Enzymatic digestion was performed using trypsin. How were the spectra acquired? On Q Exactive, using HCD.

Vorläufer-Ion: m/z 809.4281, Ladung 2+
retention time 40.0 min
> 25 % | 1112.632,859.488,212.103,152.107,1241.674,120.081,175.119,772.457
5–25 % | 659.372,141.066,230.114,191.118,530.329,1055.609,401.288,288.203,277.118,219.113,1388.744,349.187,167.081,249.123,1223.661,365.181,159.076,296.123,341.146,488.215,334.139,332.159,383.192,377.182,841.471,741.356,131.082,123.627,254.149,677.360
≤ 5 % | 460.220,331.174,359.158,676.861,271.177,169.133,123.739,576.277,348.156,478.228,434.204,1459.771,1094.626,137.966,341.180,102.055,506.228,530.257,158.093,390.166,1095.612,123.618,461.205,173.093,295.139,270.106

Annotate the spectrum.
175.12 y1, 288.20 y2, 401.29 y3, 530.33 y4, 659.37 y5, 772.46 y6, 859.49 y7, 1055.61 y8, 1112.63 y9, 1241.67 y10, 1388.74 y11, 1459.77 y12, 159.08 b2, 230.11 b3, 377.18 b4, 506.23 b5, 158.09 y1-NH3, 271.18 y2-NH3, 841.47 y7-H2O, 1094.63 y9-H2O, 1095.61 y9-NH3, 1223.66 y10-H2O, 141.07 b2-H2O, 212.10 b3-H2O, 488.22 b5-H2O, 741.36 b7-H2O, 131.08 a2, 349.19 a4, 478.23 a5, 173.09 internal TA, 191.12 internal AF-CO, 219.11 internal AF, 249.12 internal FE-CO, 254.15 internal GK[+68.0262], 277.12 internal FE, 334.14 internal FEG, 341.18 internal GK[+68.0262]S, 348.16 internal AFE, 365.18 internal EGK[+68.0262]-H2O, 383.19 internal EGK[+68.0262], 530.26 internal FEGK[+68.0262], 102.06 Imm-E, 120.08 Imm-F

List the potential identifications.
GTAFEGK[+68.0262]SLEEIIR, 99%